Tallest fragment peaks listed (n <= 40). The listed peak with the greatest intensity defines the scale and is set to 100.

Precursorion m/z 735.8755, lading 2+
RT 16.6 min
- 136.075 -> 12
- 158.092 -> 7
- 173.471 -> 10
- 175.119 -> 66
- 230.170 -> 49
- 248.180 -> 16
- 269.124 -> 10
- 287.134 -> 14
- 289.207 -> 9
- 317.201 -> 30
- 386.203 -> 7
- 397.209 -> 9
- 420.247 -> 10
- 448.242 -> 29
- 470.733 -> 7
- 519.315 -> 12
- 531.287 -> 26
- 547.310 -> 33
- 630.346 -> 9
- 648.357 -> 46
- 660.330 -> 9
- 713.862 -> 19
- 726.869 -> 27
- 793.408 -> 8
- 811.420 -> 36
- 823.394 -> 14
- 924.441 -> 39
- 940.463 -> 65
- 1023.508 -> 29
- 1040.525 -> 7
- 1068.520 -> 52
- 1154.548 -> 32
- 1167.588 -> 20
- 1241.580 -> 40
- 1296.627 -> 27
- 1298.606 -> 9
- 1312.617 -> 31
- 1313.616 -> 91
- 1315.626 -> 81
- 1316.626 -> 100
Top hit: (tmt)-SMVTYEQVER
Assignment confidence: confident, 99%
Other contenders: none
Modified residues: a TMT 6/10/11-plex tag on the N-terminus
Chemical formula: C60[13C]4H104N15[15N]O21S
Monoisotopic mass: 1469.7387 Da
Mass error: -1.5 ppm
Bond coverage: 9 of 9
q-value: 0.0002
Protein's organism: Chaetomium thermophilum
Neutral mass: 1469.736 Da
Stretches of unproven order: none
Interpreted peaks: y_1 (175.12); y_4 (531.29); y_5 (660.33); y_6 (823.39); y_7 (924.44); y_8 (1023.51); y_9 (1154.55); b_1 (317.20); b_2 (448.24); b_3 (547.31); b_4 (648.36); b_5 (811.42); b_6 (940.46); b_7 (1068.52); b_8 (1167.59); b_9 (1296.63); y_1-NH3 (158.09); y_2-NH3 (287.13); y_3-NH3 (386.20); b_4-H2O (630.35); b_5-H2O (793.41); a_1 (289.21); a_2 (420.25); a_3 (519.32); a_7 (1040.53); prec-H2O(2+) (726.87); Imm-Y (136.08); intact tag (230.17)

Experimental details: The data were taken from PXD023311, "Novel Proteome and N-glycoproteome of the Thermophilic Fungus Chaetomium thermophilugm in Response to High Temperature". The sample was obtained from Thermochaetoides thermophila. The sample: strain: CGMCC 3.17990; material: mycelium; medium: CCM medium; time: 3 days growth; temperature: 30, 50 and 55 °C mixed in one TMT set; fraction: 10. Protease for the digest: trypsin. The fragmentation method was HCD, and the measurements were made on Q Exactive Plus.